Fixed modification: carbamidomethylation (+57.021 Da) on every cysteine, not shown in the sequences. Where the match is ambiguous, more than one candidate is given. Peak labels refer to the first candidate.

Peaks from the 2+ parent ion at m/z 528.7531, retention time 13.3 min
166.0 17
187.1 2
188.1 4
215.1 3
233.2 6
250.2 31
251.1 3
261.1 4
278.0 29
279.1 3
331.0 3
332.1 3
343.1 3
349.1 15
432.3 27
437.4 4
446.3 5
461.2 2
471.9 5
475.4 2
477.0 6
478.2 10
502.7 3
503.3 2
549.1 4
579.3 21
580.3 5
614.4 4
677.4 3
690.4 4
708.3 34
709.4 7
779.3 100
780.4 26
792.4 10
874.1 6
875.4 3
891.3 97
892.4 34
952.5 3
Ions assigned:
- y1, 166.0
- y5, 579.3
- y6, 708.3
- y7, 779.3
- y8++, 471.9
- b2, 278.0
- b3, 349.1
- b4, 478.2
- b5, 549.1
- b6, 677.4
- b7, 792.4
- b8, 891.3
- y6-H2O, 690.4
- b2-NH3, 261.1
- b3-H2O, 331.0
- b4-NH3, 461.2
- a2, 250.2
- y5 13C, 580.3
- y6 13C, 709.4
- y7 13C, 780.4
- b8 13C, 892.4
Interpretation: NYAEAKDVF
Probability: 0.99
PTMs: none
Molecular formula: C48H69N11O16
Calculated mass: 1055.4924 Da
Bond coverage: 8 of 8
From protein: Albumin (ALB, P02768)
Precursor neutral mass: 1055.492 Da
Termini: one end was not made by the enzyme

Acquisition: organism=Homo sapiens. Protease: trypsin. Mass spectrometer: LTQ Orbitrap. Fragmentation method: CID. Expect fragment mass errors of up to 0.5 m/z.